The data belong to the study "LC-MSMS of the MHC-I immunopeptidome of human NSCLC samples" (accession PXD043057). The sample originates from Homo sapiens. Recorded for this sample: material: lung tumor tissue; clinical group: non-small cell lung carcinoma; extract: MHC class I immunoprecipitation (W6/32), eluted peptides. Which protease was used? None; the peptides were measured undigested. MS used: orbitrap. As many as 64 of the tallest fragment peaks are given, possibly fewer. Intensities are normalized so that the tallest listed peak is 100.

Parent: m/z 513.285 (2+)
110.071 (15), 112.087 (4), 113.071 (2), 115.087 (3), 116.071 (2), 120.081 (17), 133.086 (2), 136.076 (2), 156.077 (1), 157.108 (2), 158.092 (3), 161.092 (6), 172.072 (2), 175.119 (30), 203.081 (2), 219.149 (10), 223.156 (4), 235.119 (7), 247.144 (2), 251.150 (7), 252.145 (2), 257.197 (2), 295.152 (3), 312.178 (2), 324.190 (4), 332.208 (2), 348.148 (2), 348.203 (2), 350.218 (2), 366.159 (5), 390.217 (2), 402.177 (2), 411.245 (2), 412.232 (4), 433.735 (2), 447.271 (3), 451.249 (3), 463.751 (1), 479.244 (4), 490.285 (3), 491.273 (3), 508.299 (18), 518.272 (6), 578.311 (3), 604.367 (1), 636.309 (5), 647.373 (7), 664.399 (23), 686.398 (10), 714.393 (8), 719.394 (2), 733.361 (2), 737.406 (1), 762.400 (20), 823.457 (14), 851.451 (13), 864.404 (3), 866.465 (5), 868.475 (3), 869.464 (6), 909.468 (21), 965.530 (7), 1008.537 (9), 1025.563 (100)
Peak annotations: immonium H = 110.071, immonium R-NH3 = 112.087, immonium F = 120.081, y1-H2O = 157.108, y1-NH3 = 158.092, y1 = 175.119, a2 = 219.149, b2 = 247.144, y2-NH3 = 295.152, y2 = 312.178, y5-NH3²⁺ = 324.190, y6²⁺ = 390.217, y3 = 411.245, y7²⁺ = 463.751, y4-H2O = 490.285, y4-NH3 = 491.273, y4 = 508.299, b4 = 518.272, y5-NH3 = 647.373, y5 = 664.399, a6 = 686.398, b6 = 714.393, y6-NH3 = 762.400, a7 = 823.457, b7 = 851.451, y7-NH3 = 909.468, parent = 1025.563
Call: VFDRPVHR (confidence 99%)
Elemental formula: C46H72N16O11 | Bond coverage: 7 of 7 | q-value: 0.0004 | From protein: Guanylate-binding protein 1 (GBP1, P32455) | Organism: Homo sapiens | Measured neutral mass: 1024.555 Da | Order taken from the database: none